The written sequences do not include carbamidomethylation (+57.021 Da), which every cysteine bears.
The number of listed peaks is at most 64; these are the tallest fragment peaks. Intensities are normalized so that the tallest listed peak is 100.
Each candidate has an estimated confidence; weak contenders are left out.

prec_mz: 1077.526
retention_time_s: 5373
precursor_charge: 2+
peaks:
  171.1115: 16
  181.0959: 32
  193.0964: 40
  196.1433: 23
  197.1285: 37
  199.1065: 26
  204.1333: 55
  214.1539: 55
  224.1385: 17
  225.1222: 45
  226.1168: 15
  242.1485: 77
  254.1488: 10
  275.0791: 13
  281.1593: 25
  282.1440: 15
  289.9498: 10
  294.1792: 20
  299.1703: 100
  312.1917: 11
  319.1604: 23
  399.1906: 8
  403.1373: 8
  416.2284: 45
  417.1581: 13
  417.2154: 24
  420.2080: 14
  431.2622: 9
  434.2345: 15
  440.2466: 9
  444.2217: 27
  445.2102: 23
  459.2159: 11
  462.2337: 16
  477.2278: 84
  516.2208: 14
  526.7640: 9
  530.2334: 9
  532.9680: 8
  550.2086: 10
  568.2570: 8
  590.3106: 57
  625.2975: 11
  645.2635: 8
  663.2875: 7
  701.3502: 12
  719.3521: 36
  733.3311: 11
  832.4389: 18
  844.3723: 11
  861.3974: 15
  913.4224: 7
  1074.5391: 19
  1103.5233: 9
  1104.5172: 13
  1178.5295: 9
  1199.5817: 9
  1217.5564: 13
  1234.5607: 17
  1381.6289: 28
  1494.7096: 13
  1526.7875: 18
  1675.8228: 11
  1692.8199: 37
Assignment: QLGYPTLFCNQLEIGTDGK 0.99
Elemental formula: C95H148N24O31S
Calculated monoisotopic mass: 2153.0463 Da
Order not fixed by the main ion series: Q1-L2, P5-T6, N10-Q11, G18-K19
Interpreted peaks: 204.13 [y2]; 319.16 [y3]; 420.21 [y4]; 477.23 [y5]; 590.31 [y6]; 719.35 [y7]; 832.44 [y8]; 1074.54 [y10]; 1234.56 [y11]; 1381.63 [y12]; 1494.71 [y13]; 1692.82 [y15]; 242.15 [b2]; 299.17 [b3]; 462.23 [b4]; 459.22 [y5-H2O]; 701.35 [y7-H2O]; 1217.56 [y11-NH3]; 224.14 [b2-H2O]; 225.12 [b2-NH3]; 281.16 [b3-H2O]; 282.14 [b3-NH3]; 444.22 [b4-H2O]; 445.21 [b4-NH3]; 214.15 [a2]; 434.23 [a4]; 171.11 [internal-LG]; 181.10 [internal-PT-H2O]; 199.11 [internal-PT]; 275.08 [internal-CN]; 294.18 [internal-PTL-H2O]; 312.19 [internal-PTL]; 403.14 [internal-CNQ]; 516.22 [internal-CNQL]; 550.21 [internal-FCNQ]; 733.33 [internal-PTLFCN]

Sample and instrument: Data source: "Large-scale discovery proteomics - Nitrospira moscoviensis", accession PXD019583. Derived from Nitrospira moscoviensis. The sample: run type: fraction series; strain: M-1; genome: NZ_CP011801.1; material: cells; medium: NOB mineral salts medium with nitrite; setting: membrane bioreactor, steady state; extract: soluble protein fraction, high pH reversed-phase fractionated; fraction: high pH fraction 6. Enzyme: trypsin. Note that the instrument was Q Exactive.